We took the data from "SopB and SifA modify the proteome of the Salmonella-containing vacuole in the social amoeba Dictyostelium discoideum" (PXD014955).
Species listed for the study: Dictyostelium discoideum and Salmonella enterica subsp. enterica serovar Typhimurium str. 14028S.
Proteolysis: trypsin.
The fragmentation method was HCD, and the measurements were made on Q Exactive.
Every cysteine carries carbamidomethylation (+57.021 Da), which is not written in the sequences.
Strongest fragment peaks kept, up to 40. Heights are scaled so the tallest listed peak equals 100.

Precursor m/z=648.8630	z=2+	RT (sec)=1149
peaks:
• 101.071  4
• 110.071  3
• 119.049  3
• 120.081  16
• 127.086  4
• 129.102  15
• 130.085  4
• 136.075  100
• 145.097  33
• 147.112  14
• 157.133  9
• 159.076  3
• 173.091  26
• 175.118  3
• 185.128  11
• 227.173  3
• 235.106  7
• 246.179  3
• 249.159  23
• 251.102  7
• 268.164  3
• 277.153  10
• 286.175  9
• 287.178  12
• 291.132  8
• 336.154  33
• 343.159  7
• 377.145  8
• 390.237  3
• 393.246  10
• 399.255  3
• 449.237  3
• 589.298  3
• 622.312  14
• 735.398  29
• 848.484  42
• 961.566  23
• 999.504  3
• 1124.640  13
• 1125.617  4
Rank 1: TAYLLLNDFVK
Reliability: near certain
PTMs: none
Theoretical neutral mass: 1295.7125 Da
Precursor mass error: -0.8 ppm
Share of listed intensity explained: 83%
Backbone bonds with an ion: 8 of 10
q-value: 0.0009
Source protein: Enoyl-[acyl-carrier-protein] reductase, mitochondrial (mecr, Q54YT4)
Residues: 146-156
Measured neutral mass: 1295.711 Da
Specificity: one end was not made by the enzyme
Order taken from the database: T1-A2, N7-D8
Labelled peaks: y1 147.112 | y2 246.179 | y3 393.246 | y5 622.312 | y6 735.398 | y7 848.484 | y8 961.566 | y9 1124.640 | b2 173.091 | b3 336.154 | b4 449.237 | y1-H2O 129.102 | y1-NH3 130.085 | a2 145.097 | internal LL 227.173 | internal AY 235.106 | internal YL-CO 249.159 | internal YL 277.153 | internal LND 343.159 | internal NDF 377.145 | internal YLL 390.237 | immonium F 120.081 | immonium Y 136.075